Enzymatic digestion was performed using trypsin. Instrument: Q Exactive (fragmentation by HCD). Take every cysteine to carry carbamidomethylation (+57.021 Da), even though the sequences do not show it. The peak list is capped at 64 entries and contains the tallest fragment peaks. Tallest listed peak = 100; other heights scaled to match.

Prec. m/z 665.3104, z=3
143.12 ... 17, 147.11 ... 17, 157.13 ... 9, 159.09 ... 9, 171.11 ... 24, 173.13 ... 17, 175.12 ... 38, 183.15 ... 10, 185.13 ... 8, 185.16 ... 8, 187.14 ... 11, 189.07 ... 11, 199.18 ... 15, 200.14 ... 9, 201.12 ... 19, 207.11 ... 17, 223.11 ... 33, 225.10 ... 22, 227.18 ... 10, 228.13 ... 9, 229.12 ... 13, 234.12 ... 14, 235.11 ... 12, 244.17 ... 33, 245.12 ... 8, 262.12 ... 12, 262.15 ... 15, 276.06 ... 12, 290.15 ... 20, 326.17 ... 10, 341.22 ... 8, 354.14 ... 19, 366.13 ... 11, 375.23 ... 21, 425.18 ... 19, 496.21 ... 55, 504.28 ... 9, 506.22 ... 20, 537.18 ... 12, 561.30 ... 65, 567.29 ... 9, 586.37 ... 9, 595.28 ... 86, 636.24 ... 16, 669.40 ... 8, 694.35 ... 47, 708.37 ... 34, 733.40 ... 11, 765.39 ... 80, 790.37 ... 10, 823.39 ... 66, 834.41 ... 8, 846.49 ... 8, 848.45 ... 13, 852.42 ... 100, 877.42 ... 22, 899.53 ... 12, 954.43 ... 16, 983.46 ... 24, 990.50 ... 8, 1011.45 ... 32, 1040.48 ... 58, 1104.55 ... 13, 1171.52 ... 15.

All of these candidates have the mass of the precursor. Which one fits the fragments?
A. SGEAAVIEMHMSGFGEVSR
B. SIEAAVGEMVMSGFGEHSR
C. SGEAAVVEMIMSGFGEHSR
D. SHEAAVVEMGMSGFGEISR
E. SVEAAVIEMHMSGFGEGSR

(D)
Matched ions (b and y): 3 for A, 3 for B, 2 for C, 20 for D and 2 for E.

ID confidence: almost certain, 99%
What each peak is:
mz,ion
143.12,int AV-CO
171.11,int AV
173.13,int IS-CO
175.12,y1
189.07,int MG
201.12,int IS
225.10,b2
229.12,int VE
245.12,y2-NH3
262.12,int GFG
262.15,y2
341.22,int AAVV
354.14,b3
375.23,y3
425.18,b4
496.21,b5
504.28,y4
561.30,y5
567.29,a6
595.28,b6
694.35,b7
708.37,y6
765.39,y7
823.39,b8
834.41,y8-H2O
852.42,y8
954.43,b9
983.46,y9
1011.45,b10
1040.48,y10
1171.52,y11